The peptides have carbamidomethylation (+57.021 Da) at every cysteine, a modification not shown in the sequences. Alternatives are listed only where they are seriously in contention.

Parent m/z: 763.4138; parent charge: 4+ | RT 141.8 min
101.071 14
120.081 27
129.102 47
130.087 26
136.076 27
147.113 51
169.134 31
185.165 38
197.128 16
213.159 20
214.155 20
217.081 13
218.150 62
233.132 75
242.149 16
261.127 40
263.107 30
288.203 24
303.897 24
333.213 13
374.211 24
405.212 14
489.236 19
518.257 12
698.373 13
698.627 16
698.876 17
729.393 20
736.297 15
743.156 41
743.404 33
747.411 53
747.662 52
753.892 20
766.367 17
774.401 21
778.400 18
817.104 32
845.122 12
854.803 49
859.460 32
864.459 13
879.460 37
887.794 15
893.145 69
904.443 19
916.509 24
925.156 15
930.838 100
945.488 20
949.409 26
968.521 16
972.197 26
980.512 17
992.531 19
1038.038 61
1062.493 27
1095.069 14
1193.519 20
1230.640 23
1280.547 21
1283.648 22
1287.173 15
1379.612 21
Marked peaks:
mz,ion
101.071,immonium Q
129.102,y1-H2O+
130.087,y1-NH3+
136.076,immonium Y
147.113,y1+
197.128,b2-CH4SO+
218.150,y2+
233.132,a2+
261.127,b2+
374.211,b3+
489.236,b4+
518.257,y5+
747.411,precursor-CH4SO++++
747.662,precursor-CH4SO++++ iso1
774.401,y20+++
817.104,y21+++
845.122,b21+++
854.803,y22+++
893.145,y23+++
930.838,y24+++
1287.173,b22-NH3++
Call: M[Oxidation]LLDIKTRLEQEIATYRSLLEGQDAK
Match probability: 90%
Mods: oxidation on M1
Elemental formula: C132H224N36O44S
Precursor mass error: +4.7 ppm
Intensity explained: 46%
Measured neutral mass: 3049.626 Da
Order taken from the database: M1-L2, T7-E21, G22-D24

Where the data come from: The biological material was derived from Homo sapiens. Sample conditions: material: stimulated saliva; extract: LysC and trypsin digest; method: nano-LC C18 reversed phase, Q Exactive HF, top12 DDA HCD. Proteins were cut into peptides with trypsin. Fragment ions were generated by HCD.